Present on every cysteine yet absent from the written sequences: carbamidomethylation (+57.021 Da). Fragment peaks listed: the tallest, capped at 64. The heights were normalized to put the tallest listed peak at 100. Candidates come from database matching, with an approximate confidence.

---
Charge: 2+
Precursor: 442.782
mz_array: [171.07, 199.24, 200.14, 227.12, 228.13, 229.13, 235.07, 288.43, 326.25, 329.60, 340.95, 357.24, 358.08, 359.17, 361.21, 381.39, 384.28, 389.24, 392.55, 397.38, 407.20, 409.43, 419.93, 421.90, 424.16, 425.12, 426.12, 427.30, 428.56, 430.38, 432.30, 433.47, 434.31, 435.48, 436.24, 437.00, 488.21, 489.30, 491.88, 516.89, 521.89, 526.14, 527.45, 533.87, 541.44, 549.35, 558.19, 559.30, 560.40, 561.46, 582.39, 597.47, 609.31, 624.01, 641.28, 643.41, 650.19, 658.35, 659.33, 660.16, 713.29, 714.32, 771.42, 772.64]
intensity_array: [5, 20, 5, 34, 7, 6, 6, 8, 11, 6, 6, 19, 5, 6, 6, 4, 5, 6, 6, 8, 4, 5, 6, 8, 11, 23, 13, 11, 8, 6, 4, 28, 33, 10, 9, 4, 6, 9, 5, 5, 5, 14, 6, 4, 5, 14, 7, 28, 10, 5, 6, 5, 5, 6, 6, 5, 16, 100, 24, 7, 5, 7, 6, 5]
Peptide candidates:
#1 LIVAEALR - 0.99
Modified residues: none
Elemental formula: C40H73N11O11
Monoisotopic mass: 883.5491 Da
Intensity explained: 38%
Bond coverage: 6 of 7
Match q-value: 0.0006
Protein: Cytochrome P450 (KP509_04G024200, A0A8T2UTK6)
Stretches of unproven order: L7-R8
Ion assignments: 359.17 y3, 488.21 y4, 559.30 y5, 658.35 y6, 771.42 y7, 227.12 b2, 326.25 b3, 397.38 b4, 597.47 b6, 199.24 a2, 560.40 y5 M+1, 659.33 y6 M+1

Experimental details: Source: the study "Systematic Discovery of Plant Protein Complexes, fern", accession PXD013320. This sample is of Ceratopteris richardii origin. Experimental condition: run type: fraction series; material: frond extract; extract: native extract, size exclusion chromatography. The proteins had been digested by trypsin. Note that the instrument was Orbitrap Fusion. Expect fragment mass errors of up to 0.5 m/z.